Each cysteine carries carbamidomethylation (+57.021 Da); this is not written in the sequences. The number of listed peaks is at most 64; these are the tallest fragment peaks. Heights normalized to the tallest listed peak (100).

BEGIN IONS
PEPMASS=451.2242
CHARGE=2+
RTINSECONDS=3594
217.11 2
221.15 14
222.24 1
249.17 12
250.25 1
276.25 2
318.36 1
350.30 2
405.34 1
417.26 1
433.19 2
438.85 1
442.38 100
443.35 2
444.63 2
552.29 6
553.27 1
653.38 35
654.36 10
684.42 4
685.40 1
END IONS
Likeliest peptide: TFTFETR [0.99]
Modified residues: none; Mass error: -0.3 ppm; Matched intensity: 89%; Bonds covered: 3 of 6; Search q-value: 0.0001; Protein's organism: Magallana gigas; Order not fixed by the main ion series: T1-F2, F4-E5, T6-R7
Annotation:
221.15 → a(2)
249.17 → b(2)
276.25 → y(2)
442.38 → precursor-H2O 2+
552.29 → y(4)
553.27 → y(4) 13C
653.38 → y(5)
654.36 → y(5) 13C

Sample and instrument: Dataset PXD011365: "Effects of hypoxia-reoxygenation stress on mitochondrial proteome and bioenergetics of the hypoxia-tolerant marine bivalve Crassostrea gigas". Sampled organism(s): Magallana gigas. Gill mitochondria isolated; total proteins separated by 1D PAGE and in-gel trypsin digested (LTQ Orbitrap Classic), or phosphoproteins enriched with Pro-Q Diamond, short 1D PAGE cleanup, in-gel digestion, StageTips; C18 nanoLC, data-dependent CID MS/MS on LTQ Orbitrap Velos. The proteins had been digested by trypsin. Frag. method: CID. Low-resolution MS/MS; allow 0.5 m/z on fragment masses.